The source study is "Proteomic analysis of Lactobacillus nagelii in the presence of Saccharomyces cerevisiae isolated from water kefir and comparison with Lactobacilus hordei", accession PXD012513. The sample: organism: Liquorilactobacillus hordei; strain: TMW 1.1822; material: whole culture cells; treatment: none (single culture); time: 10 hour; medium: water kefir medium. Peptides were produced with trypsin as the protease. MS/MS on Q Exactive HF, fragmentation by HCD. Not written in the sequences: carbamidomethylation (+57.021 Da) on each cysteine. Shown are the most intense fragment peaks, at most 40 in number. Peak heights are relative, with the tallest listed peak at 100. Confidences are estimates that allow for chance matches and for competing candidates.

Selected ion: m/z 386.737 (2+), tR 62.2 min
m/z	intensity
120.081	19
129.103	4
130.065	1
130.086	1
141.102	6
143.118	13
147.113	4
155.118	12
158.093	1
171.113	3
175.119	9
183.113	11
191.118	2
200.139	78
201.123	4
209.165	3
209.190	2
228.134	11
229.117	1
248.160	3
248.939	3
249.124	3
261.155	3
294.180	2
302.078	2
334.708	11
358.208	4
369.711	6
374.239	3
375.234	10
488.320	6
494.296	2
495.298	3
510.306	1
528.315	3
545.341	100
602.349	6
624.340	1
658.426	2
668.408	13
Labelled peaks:
- y1, 175.119
- y3, 375.234
- y4, 488.320
- y5, 545.341
- y6, 658.426
- b2, 228.134
- y1-NH3, 158.093
- y3-NH3, 358.208
- y5-NH3, 528.315
- a2, 200.139
- int IG-CO, 143.118
- int IG, 171.113
- int IS-H2O, 183.113
- int IS, 201.123
Best candidate: NIGISLR
Estimated confidence: 0.99
Also possible: none
Modified residues: none
Calculated mass: 771.4603 Da
Explained intensity: 68%
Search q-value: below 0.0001